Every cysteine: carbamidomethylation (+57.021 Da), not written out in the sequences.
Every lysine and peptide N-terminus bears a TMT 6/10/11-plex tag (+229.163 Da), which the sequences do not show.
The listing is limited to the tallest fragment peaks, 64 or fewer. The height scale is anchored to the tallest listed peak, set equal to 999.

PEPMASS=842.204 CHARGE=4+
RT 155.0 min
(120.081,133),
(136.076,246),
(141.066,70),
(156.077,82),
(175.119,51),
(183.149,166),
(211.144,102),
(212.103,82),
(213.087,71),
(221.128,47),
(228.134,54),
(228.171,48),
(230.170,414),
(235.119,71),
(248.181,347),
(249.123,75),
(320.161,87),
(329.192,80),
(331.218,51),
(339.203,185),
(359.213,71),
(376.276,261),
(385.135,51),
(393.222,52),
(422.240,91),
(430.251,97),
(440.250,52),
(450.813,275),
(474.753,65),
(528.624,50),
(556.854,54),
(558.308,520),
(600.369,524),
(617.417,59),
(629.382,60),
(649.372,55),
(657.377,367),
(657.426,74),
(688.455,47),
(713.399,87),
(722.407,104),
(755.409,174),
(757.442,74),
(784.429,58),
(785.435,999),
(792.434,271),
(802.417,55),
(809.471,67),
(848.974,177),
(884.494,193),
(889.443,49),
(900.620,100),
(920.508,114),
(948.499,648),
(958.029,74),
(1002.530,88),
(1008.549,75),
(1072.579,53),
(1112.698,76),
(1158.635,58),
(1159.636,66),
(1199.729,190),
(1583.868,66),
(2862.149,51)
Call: EAQVQYPLQTFAIGM[Oxidation]EDSPDLLAARK
Est. probability: 90%
Theoretical neutral mass: 3364.7743 Da
Explained intensity: 72%
Cleavages seen: 12 of 25
Protein: Asparagine synthetase [glutamine-hydrolyzing] (ASNS, P08243)
Location: 276-301
Protein's organism: Homo sapiens
Precursor neutral mass: 3364.787 Da
Marked peaks:
376.276	y1
900.620	y6
450.813	y6²⁺
1112.698	y8
556.854	y8²⁺
1199.729	y9
600.369	y9²⁺
722.407	y11²⁺
359.213	b1
430.251	b2
558.308	b3
657.377	b4
785.435	b5
948.499	b6
1158.635	b8
657.426	y4-NH3
649.372	y10-NH3²⁺
713.399	y11-H2O²⁺
1583.868	y13-CH4SO
331.218	a1
629.382	a4
757.442	a5
920.508	a6
183.149	int PL-CO
211.144	int PL
213.087	int PD
221.128	int TF-CO
228.134	int QV
249.123	int TF
320.161	int TFA
339.203	int PLQ
440.250	int PLQT
120.081	imm. F
136.076	imm. Y
230.170	whole tag
1159.636	b8 13C

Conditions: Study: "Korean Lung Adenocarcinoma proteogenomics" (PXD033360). The sample analysed here came from Homo sapiens. Sample details: material: lung tissue; clinical group: never-smoker lung adenocarcinoma without EGFR or ALK alteration; extract: tryptic peptides, high-pH reversed-phase fraction, global proteome; fraction: 20. The protease used was trypsin. The measurements used Q Exactive as the mass spectrometer and HCD for fragmentation.